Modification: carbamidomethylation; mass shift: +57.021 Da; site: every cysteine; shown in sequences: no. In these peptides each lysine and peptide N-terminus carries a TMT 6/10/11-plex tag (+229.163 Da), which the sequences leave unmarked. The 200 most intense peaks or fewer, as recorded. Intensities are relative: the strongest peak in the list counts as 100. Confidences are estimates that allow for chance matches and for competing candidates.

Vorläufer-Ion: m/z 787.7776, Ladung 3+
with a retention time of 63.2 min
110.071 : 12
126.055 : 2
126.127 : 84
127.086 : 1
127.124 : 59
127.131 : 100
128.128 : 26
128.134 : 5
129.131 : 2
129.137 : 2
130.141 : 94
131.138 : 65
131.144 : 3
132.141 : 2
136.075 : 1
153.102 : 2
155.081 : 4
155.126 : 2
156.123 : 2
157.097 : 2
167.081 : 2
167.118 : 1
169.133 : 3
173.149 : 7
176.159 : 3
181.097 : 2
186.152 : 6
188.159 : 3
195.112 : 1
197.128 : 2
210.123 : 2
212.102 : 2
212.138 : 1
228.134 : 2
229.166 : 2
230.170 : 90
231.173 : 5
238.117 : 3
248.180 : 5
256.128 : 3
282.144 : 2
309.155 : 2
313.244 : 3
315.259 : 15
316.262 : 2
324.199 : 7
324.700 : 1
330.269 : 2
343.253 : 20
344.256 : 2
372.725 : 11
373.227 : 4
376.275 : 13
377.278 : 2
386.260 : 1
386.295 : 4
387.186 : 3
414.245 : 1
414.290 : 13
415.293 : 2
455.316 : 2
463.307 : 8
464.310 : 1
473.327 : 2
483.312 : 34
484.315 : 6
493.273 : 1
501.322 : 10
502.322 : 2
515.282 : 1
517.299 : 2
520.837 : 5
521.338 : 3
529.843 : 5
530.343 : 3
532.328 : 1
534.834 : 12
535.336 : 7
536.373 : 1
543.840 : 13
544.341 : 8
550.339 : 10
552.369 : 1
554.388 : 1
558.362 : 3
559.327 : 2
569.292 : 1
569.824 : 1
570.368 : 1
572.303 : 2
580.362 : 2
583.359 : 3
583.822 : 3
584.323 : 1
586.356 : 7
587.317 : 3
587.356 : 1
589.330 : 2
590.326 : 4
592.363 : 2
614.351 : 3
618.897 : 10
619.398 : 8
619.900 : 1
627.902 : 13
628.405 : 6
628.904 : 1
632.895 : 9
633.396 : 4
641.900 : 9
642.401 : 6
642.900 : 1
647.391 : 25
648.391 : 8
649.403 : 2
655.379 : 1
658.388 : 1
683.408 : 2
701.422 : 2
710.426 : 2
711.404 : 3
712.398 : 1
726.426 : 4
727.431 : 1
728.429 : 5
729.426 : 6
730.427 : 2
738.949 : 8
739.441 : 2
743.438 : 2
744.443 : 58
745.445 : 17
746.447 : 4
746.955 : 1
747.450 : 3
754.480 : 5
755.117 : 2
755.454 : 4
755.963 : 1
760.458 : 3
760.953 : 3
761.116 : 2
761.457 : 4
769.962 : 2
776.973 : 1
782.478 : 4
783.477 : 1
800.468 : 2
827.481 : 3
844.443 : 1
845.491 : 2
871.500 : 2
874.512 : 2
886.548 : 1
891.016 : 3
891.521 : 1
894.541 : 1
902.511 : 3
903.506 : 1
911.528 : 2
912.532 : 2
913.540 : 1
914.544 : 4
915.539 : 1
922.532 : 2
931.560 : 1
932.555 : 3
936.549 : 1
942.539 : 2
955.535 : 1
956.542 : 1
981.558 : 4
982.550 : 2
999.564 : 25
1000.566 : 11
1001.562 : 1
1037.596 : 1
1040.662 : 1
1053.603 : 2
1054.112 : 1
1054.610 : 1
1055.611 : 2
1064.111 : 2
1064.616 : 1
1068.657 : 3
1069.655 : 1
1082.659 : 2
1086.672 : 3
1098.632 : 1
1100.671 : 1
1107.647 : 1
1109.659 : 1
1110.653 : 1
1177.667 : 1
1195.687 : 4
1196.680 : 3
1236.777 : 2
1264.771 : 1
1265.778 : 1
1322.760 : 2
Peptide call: LAS[Phospho]PMKPVPGTPPSSK (confidence 99%)
Mods: phosphorylation on S3 | Chemical formula: C95[13C]12H181N21[15N]3O30PS | Calculated mass: 2360.3147 Da | Precursor mass error: -1.6 ppm | Explained intensity: 76% | Bond coverage: 14 of 15 | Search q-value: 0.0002 | From protein: Mediator of RNA polymerase II transcription subunit 1 (MED1, Q15648) | Protein positions: 1205-1220 | Taxon: Homo sapiens | Residues the ladder does not order: P4-M5
Marked peaks:
mz,ion
376.275,y1+
463.307,y2+
550.339,y3+
647.391,y4+
324.199,y4++
744.443,y5+
372.725,y5++
845.491,y6+
902.511,y7+
999.564,y8+
1098.632,y9+
1195.687,y10+
776.973,y11++
891.016,y13++
343.253,b1+
414.290,b2+
583.822,b6++
532.328,y3-H2O+
726.426,y5-H2O+
827.481,y6-H2O+
414.245,y6-H2O++
981.558,y8-H2O+
1177.667,y10-H2O+
483.312,b3-H3PO4+
580.362,b4-H3PO4+
711.404,b5-H3PO4+
1068.657,b6-H3PO4+
534.834,b6-H3PO4++
583.359,b7-H3PO4++
1264.771,b8-H3PO4+
632.895,b8-H3PO4++
760.458,b11-H3PO4++
315.259,a1+
386.295,a2+
755.117,precursor-H3PO4+++
127.086,internal-PG-CO
155.081,internal-PG
167.118,internal-PP-CO
169.133,internal-PV-CO
195.112,internal-PP
197.128,internal-PV
238.117,internal-PGT-H2O
256.128,internal-PGT
282.144,internal-PPS
455.316,internal-KP
554.388,internal-KPV
586.356,internal-PMK
683.408,internal-PMKP
782.478,internal-PMKPV
230.170,whole tag
126.127,reporter
127.124,reporter
127.131,reporter
128.128,reporter
128.134,reporter
129.131,reporter
129.137,reporter
130.141,reporter
131.138,reporter
131.144,reporter
132.141,reporter isotope
231.173,whole tag isotope
316.262,a1+ isotope
324.700,y4++ isotope
344.256,b1+ isotope
373.227,y5++ isotope
377.278,y1+ isotope
415.293,b2+ isotope
464.310,y2+ isotope
484.315,b3-H3PO4+ isotope
535.336,b6-H3PO4++ isotope
584.323,b6++ isotope
587.356,internal-PMK isotope
633.396,b8-H3PO4++ isotope
648.391,y4+ isotope
727.431,y5-H2O+ isotope
745.445,y5+ isotope
746.447,y5+ 2nd isotope
747.450,y5+ 3rd isotope
755.454,precursor-H3PO4+++ isotope
760.953,b11-H3PO4++ isotope
761.457,b11-H3PO4++ 2nd isotope
783.477,internal-PMKPV isotope
891.521,y13++ isotope
1000.566,y8+ isotope
1001.562,y8+ 2nd isotope
1069.655,b6-H3PO4+ isotope
1196.680,y10+ isotope
1265.778,b8-H3PO4+ isotope

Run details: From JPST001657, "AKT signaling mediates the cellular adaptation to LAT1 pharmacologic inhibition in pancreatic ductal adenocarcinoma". In terms of species, the sample is from Homo sapiens. The peptides come from proteins digested with trypsin. The experiment used Q Exactive as its mass spectrometer.